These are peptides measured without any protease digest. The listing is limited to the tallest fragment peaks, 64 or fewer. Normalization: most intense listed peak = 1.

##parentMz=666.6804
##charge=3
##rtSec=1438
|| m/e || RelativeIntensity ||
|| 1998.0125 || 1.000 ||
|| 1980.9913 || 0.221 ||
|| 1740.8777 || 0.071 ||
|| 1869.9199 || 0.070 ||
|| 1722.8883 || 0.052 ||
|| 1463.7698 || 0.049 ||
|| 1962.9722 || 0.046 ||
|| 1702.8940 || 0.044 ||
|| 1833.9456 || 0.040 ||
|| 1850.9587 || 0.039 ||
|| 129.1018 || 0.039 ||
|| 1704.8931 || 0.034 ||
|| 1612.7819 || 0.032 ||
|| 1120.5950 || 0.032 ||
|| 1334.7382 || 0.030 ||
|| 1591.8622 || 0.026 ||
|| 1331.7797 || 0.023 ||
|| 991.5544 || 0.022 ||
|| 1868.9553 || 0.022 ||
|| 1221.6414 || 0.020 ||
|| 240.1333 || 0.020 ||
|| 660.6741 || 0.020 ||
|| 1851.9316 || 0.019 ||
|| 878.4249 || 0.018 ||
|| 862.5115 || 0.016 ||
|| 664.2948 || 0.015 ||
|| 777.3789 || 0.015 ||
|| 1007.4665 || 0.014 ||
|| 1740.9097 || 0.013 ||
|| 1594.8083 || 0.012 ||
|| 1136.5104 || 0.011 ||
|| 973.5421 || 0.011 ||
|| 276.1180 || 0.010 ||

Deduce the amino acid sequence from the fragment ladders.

Precursor m/z 666.6804, charge 3+, neutral mass 1997.019 Da.

y ladder, starting at 19.018 for water plus a proton, read from the C-terminus:
y2 276.1180: +257.1002 = a gap, perhaps A + W, or E + Q
y? 664.2948: +388.1768 = residues left unassigned
y? 777.3789: +113.0841 = L/I
y? 878.4249: +101.0460 = T
y? 1007.4665: +129.0416 = E
y? 1136.5104: +129.0439 = E
y? 1612.7819: +476.2715 = residues left unassigned
y? 1740.8777: +128.0958 = K
y? 1869.9199: +129.0422 = E
From the final y ion to the whole peptide (MH+): 128.11 = K

b ions in order from the N-terminus, measured from a proton (1.007):
b? 862.5115: +861.5042 = residues left unassigned
b? 991.5544: +129.0429 = E
b? 1120.5950: +129.0406 = E
b? 1221.6414: +101.0464 = T
b? 1334.7382: +113.0968 = L/I
b? 1463.7698: +129.0316 = E
b? 1591.8622: +128.0924 = K
b? 1722.8883: +131.0261 = M
b? 1850.9587: +128.0704 = Q
MH+ less water exceeds the last b ion by 129.06, corresponding to E

Partial sequence: KEK{476.2715}EETLEKMQE. I and L are not distinguished.

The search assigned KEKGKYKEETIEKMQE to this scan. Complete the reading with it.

476.2715 = GKYK (calculated 476.275)
Calculated mass 1997.014 Da; observed 1997.019 Da.

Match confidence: 0.99
Peak assignments: b2-H2O = 240.1333; y2 = 276.1180; parent-H2O+++ = 660.6741; y5 = 664.2948; y6 = 777.3789; b7 = 862.5115; y7 = 878.4249; b8-H2O = 973.5421; b8 = 991.5544; y8 = 1007.4665; b9 = 1120.5950; y9 = 1136.5104; b10 = 1221.6414; b11 = 1334.7382; b12 = 1463.7698; b13 = 1591.8622; y13 = 1612.7819; b14-H2O = 1704.8931; b14 = 1722.8883; y14 = 1740.8777; b15-NH3 = 1833.9456; b15 = 1850.9587; y15 = 1869.9199; parent = 1998.0125